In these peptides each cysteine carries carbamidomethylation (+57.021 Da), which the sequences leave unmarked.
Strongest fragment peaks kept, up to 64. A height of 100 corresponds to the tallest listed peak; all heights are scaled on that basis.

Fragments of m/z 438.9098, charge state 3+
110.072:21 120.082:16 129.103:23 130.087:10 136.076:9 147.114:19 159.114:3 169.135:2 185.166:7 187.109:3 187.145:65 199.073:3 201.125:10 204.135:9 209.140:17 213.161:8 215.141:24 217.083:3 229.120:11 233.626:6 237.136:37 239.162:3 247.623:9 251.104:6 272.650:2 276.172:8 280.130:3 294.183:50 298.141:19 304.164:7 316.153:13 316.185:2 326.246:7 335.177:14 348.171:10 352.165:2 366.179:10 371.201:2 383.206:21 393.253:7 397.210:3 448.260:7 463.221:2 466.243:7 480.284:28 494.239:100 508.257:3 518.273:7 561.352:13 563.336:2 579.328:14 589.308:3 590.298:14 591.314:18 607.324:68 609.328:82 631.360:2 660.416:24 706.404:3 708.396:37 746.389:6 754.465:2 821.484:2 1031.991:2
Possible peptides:
  HVEQLVESVFK (confidence 99%)
Formula: C60H95N15O18
Calculated monoisotopic mass: 1313.6980 Da
Mass error: +7.3 ppm
Matched intensity: 73%
Cleavages seen: 9 of 10
Neutral mass: 1313.708 Da
Peak identities: 494.239 b4, 609.328 y5, 607.324 b5, 294.183 y2, 237.136 b2, 708.396 y6, 480.284 y4, 129.103 y1-H2O, 110.072 imm(H), 147.114 y1, 298.141 internal VES-H2O, 591.314 y5-H2O, 209.140 a2, 120.082 imm(F), 590.298 b5-NH3, 579.328 a5, 316.153 internal VES, 229.120 internal VE, 201.125 internal VE-CO, 366.179 b3, 348.171 b3-H2O, 130.087 y1-NH3, 247.623 b4²⁺, 213.161 internal LV, 276.172 y2-H2O, 185.166 internal LV-CO, 466.243 a4, 304.164 b5²⁺, 393.253 y3, 199.073 internal ES-H2O, 217.083 internal ES, 589.308 b5-H2O, 187.109 internal SV, 159.114 internal SV-CO, 821.484 y7, 463.221 internal ESVF

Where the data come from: The sample derives from Homo sapiens. The peptides come from proteins digested with trypsin. The data were collected using HCD fragmentation.